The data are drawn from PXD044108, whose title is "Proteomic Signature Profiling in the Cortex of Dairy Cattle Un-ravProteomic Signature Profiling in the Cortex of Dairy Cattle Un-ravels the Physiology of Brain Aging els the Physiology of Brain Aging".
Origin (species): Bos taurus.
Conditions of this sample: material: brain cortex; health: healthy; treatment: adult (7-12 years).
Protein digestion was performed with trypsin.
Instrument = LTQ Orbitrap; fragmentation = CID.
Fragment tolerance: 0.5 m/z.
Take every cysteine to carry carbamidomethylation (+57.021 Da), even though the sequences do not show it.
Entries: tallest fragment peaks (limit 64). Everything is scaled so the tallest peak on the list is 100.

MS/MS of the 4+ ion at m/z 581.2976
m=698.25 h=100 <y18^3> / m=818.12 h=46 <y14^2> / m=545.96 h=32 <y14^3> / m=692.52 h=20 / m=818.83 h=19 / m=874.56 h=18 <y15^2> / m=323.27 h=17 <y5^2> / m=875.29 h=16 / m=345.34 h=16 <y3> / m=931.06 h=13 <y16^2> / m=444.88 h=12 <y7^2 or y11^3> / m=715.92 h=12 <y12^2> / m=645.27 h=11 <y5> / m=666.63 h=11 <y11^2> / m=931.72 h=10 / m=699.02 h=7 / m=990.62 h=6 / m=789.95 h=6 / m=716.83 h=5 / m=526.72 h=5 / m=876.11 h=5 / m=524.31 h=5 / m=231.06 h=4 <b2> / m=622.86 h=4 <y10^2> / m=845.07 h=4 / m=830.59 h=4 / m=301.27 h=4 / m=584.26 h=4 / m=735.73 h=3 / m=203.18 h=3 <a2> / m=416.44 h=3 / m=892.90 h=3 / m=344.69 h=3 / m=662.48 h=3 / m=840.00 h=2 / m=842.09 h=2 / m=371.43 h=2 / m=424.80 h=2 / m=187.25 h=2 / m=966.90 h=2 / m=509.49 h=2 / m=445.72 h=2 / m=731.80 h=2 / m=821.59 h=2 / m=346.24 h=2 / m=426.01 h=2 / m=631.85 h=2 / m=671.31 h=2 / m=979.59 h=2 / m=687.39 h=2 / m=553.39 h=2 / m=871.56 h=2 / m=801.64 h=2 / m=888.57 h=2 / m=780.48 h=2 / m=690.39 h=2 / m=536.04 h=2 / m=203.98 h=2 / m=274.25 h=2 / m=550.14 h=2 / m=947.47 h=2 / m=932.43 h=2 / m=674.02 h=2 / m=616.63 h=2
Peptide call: TECALLGFVSDLKQDYHAVR, confident
Modified residues: only the fixed ones
Share of listed intensity explained: 62%
Cleavages seen: 9 of 19
From protein: Plasma membrane calcium-transporting ATPase 4 (ATP2B4, D3K0R6)
Protein positions: 535-554
Protein's organism: Bos taurus
Neutral mass: 2321.161 Da
Residues whose order the peaks leave open: T1-E2, C3-A4, G7-F8, D11-D15, Y16-H17, A18-R20